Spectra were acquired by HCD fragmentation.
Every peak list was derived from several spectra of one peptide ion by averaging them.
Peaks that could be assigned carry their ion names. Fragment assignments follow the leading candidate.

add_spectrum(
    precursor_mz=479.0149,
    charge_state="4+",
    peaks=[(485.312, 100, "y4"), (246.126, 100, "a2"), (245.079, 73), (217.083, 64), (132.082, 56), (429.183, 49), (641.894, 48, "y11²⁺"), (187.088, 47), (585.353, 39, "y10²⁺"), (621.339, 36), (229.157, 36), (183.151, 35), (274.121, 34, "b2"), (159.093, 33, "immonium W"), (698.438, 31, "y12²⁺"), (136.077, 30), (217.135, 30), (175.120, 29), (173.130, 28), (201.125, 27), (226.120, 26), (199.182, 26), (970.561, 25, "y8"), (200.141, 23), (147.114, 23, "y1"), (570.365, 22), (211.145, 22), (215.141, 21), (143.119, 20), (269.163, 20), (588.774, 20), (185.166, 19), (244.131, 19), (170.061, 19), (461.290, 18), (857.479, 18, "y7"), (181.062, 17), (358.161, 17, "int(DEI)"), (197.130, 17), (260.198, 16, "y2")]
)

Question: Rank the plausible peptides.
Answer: SWDEIIAKLEKDPQLK
Match confidence: secure, 99%
Lower-ranked matches: none

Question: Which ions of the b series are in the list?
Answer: b2.

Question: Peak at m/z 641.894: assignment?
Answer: m/z 641.894 is labelled y11²⁺, which refers to the last 11 residues (IAKLEKDPQLK), charge 2+.

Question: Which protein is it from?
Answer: Cytochrome c peroxidase Ccp (ccp, P37197), residues 275 to 290.

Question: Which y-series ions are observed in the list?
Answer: y1, y2, y4, y7, y8, y10, y11 and y12.